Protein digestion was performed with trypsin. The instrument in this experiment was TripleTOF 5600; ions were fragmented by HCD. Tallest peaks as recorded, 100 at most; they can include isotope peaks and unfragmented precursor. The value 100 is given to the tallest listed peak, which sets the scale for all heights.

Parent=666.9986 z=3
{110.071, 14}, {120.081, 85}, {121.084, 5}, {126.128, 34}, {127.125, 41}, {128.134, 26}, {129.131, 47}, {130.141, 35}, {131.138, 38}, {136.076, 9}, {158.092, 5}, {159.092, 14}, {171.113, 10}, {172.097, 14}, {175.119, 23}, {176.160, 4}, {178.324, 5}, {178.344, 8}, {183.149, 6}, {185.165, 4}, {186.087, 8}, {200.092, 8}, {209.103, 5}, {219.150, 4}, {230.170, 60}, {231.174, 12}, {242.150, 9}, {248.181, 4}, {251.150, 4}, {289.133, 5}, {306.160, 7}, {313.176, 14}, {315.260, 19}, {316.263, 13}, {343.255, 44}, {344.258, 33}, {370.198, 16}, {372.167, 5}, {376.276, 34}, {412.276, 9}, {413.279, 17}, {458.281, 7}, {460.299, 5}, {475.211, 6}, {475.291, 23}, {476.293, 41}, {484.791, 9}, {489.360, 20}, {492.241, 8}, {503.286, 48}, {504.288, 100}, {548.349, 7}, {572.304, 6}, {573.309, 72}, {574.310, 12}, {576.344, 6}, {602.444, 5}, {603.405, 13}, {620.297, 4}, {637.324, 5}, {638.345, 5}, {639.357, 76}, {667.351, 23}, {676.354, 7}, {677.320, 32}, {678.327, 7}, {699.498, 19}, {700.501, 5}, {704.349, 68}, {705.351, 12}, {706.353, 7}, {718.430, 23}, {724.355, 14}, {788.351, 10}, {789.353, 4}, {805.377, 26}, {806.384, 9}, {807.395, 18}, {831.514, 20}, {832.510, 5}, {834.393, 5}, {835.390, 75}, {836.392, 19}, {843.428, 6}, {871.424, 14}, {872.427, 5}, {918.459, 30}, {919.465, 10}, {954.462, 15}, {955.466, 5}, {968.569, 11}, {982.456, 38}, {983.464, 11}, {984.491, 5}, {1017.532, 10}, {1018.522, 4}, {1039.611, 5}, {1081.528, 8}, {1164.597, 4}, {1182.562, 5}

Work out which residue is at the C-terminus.
Arginine (R).

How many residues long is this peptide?
14 amino acid residues.

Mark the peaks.
120.081 [immonium F]; 121.084 [immonium F M+1]; 126.128 [reporter]; 127.125 [reporter]; 128.134 [reporter]; 129.131 [reporter]; 130.141 [reporter]; 131.138 [reporter]; 158.092 [y1-NH3]; 159.092 [immonium W]; 175.119 [y1]; 186.087 [internal QG]; 230.170 [whole tag]; 231.174 [whole tag M+1]; 242.150 [internal LQ]; 289.133 [y2-NH3]; 306.160 [y2]; 315.260 [a1]; 343.255 [b1]; 372.167 [internal GQW]; 458.281 [b2]; 475.211 [y3-NH3]; 492.241 [y3]; 573.309 [b3]; 574.310 [b3 M+1]; 620.297 [y4]; 676.354 [a4]; 677.320 [y5]; 678.327 [y5 M+1]; 704.349 [b4]; 705.351 [b4 M+1]; 706.353 [b4 M+2]; 788.351 [y6-NH3]; 789.353 [y6-NH3 M+1]; 805.377 [y6]; 806.384 [y6 M+1]; 807.395 [a5]; 835.390 [b5]; 836.392 [b5 M+1]; 918.459 [y7]; 919.465 [y7 M+1]; 954.462 [a6]; 955.466 [a6 M+1]; 982.456 [b6]; 983.464 [b6 M+1]; 1017.532 [y8]; 1081.528 [b7]; 1164.597 [y9]

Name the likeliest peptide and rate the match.
#1 [+229.1629]-IDDMMFVLQGQWMR, 0.99